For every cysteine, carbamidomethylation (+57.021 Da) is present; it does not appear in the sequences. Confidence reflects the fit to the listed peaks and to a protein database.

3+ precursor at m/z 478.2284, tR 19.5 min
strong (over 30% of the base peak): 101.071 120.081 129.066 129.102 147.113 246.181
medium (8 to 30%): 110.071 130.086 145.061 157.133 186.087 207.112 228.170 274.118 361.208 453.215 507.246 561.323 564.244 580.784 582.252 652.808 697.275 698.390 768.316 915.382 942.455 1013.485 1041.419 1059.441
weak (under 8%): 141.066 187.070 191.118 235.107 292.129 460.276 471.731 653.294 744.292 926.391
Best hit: GAGSFADEHTVN[Deamidated]VK
Certainty: 0.99
Theoretical neutral mass: 1431.6630 Da
Matched intensity: 81%
Bonds covered: 11 of 13
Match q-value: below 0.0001
Protein: Dihydrolipoyl dehydrogenase (SMACR_08297, A0A8S8ZJB7)
Position in protein: 149-162
Neutral mass: 1431.663 Da
Fragment assignments: 147.11 is y1; 246.18 is y2; 361.21 is y3; 460.28 is y4; 561.32 is y5; 698.39 is y6; 942.46 is y8; 471.73 is y8++; 1013.49 is y9; 507.25 is y9++; 580.78 is y10++; 652.81 is y12++; 129.07 is b2; 186.09 is b3; 129.10 is y1-H2O; 130.09 is y1-NH3; 228.17 is y2-H2O; 101.07 is a2; 145.06 is int(GS); 187.07 is int(AD); 207.11 is int(SF-CO); 235.11 is int(SF); 274.12 is int(GSF-H2O); 292.13 is int(GSF); 110.07 is Imm-H; 120.08 is Imm-F

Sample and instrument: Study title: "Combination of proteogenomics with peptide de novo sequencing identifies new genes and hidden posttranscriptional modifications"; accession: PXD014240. Sample source (organism): Sordaria macrospora. Sample conditions: strain: R19027 (wild type); genotype: wild type; genome: PRJNA391581; material: mycelium; time: 7 days; medium: BMM liquid medium; method: trypsin digestion, pH 8. Protease for the digest: trypsin.